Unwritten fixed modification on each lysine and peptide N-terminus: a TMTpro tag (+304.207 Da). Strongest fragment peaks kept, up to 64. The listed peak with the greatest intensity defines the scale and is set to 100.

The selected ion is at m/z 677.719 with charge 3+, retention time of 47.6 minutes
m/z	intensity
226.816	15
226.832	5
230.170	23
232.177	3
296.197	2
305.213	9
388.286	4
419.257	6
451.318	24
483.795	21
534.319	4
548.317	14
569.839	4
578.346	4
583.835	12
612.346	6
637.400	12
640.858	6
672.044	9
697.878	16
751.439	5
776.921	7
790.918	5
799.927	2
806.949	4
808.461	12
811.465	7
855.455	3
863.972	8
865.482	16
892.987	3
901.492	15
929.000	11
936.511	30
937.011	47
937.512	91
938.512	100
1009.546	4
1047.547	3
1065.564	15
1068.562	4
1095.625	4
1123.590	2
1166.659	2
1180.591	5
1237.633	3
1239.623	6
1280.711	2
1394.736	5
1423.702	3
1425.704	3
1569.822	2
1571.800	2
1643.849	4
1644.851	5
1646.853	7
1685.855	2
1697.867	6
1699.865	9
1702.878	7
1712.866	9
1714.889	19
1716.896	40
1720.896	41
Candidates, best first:
- NKDEAGGNWK [99%]
Theoretical neutral mass: 2030.1367 Da
Explained intensity: 31%
Bond coverage: 9 of 9
Neutral mass: 2030.135 Da
Residues whose order the peaks leave open: none
Annotated peaks:
451.318 y1
637.400 y2
751.439 y3
808.461 y4
865.482 y5
936.511 y6
1065.564 y7
1180.591 y8
806.949 y9^2
419.257 b1
483.795 b3^2
1095.625 b4
548.317 b4^2
1166.659 b5
583.835 b5^2
612.346 b6^2
1280.711 b7
640.858 b7^2
1394.736 b8
697.878 b8^2
790.918 b9^2
1047.547 y7-H2O
672.044 p-NH3^3
305.213 whole tag

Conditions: Proteolysis: trypsin. Source instrument: Orbitrap Fusion Lumos.